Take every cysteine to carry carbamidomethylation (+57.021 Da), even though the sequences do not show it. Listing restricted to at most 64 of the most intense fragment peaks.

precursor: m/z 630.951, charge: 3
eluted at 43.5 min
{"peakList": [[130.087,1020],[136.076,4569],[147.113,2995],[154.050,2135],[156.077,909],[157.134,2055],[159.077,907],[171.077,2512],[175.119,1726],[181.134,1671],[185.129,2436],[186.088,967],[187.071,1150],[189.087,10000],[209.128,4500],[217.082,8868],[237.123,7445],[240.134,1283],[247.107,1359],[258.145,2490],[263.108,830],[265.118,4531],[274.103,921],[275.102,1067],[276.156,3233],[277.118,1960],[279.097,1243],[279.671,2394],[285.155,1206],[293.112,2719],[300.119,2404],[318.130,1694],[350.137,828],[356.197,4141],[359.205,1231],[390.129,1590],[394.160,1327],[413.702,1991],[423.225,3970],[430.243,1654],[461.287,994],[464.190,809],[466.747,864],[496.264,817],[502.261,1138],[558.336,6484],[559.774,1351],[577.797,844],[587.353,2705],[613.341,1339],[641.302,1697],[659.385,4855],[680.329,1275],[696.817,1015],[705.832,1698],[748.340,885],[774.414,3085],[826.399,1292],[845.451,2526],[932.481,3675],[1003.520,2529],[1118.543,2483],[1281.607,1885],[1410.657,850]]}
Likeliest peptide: SETYEYDASADTPASRK 0.99
Modifications: none
Chemical formula: C79H119N21O33
Monoisotopic mass: 1889.8279 Da
Protein match: Nop domain-containing protein (nol-58, O45012)
Organism: Caenorhabditis elegans
Stretches of unproven order: S1-E2, A14-R16
Peak assignments: 130.087 y1-NH3 | 136.076 Y immonium | 147.113 y1 | 159.077 internal AS | 187.071 internal DA | 189.087 a2 | 217.082 b2 | 237.123 internal TY-CO | 247.107 internal TY-H2O | 265.118 internal TY | 274.103 internal DAS | 275.102 internal YE-H2O | 279.097 internal YD | 279.671 y5 2+ | 293.112 internal YE | 300.119 b3-H2O | 318.130 b3 | 350.137 internal YDA | 394.160 internal ETY | 423.225 y8 2+ | 461.287 y4 | 466.747 y9 2+ | 502.261 y10 2+ | 558.336 y5 | 559.774 y11 2+ | 641.302 y12 2+ | 659.385 y6 | 696.817 y13-H2O 2+ | 705.832 y13 2+ | 774.414 y7 | 845.451 y8 | 932.481 y9 | 1003.520 y10 | 1118.543 y11 | 1281.607 y12 | 1410.657 y13

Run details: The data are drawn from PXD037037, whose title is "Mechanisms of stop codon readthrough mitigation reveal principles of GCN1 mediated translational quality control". The study's record names Caenorhabditis elegans and Homo sapiens. The enzyme used for digestion was trypsin. Acquisition details: instrument Q Exactive HF, fragmentation HCD.